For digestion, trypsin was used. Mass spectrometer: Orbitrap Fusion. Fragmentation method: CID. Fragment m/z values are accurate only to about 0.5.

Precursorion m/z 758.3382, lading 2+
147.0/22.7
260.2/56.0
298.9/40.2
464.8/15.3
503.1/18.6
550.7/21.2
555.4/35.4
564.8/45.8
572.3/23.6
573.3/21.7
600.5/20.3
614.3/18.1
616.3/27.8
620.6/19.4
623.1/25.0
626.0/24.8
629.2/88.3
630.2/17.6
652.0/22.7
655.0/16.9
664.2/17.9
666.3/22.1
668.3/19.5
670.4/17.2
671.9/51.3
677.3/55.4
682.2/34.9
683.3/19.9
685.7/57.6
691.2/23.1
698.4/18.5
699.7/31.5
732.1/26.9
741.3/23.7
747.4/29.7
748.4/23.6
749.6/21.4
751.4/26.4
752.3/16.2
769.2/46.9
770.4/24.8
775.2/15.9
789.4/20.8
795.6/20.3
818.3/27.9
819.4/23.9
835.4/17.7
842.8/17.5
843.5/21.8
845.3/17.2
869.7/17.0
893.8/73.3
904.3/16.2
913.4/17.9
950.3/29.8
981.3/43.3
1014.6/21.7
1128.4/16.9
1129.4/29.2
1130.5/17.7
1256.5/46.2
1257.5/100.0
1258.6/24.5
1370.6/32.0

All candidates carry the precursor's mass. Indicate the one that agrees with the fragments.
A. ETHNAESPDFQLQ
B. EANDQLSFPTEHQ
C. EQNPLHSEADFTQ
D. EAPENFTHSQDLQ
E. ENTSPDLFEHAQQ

Answer: A
Match counts for b and y ions: 11 for A, 3 for B, 4 for C, 7 for D and 3 for E.

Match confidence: confident
Annotated peaks:
147.0,y1
260.2,y2
564.8,b10 2+
664.2,b6-H2O
682.2,b6
683.3,b6 M+1
741.3,a7
747.4,y6
751.4,b7-H2O
769.2,b7
981.3,b9
1128.4,b10
1256.5,b11